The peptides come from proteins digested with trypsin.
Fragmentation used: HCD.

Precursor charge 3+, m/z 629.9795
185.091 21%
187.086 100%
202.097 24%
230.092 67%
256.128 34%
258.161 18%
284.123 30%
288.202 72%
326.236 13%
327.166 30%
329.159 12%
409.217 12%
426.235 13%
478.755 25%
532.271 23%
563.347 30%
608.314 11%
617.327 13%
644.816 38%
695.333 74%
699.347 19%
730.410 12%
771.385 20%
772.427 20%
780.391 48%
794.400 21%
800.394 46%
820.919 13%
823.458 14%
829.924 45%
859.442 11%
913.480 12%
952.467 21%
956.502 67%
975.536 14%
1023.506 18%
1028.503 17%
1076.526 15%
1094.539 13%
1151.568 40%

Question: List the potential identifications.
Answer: [Carbamyl]-WVGTIHGAAGTVYEDLR 99%

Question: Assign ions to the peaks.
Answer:
m/z 202.097: a1
m/z 230.092: b1
m/z 288.202: y2
m/z 329.159: b2
m/z 409.217: int GTIH
m/z 532.271: y4
m/z 644.816: y12^2
m/z 695.333: y5
m/z 771.385: y15-H2O^2
m/z 780.391: y15^2
m/z 794.400: b7
m/z 820.919: y16-H2O^2
m/z 829.924: y16^2
m/z 952.467: y8
m/z 1023.506: y9
m/z 1076.526: b11-H2O
m/z 1094.539: b11
m/z 1151.568: y11

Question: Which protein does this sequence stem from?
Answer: Ubiquitin-conjugating enzyme E2 C (UBE2C, O00762), residues 62 to 78.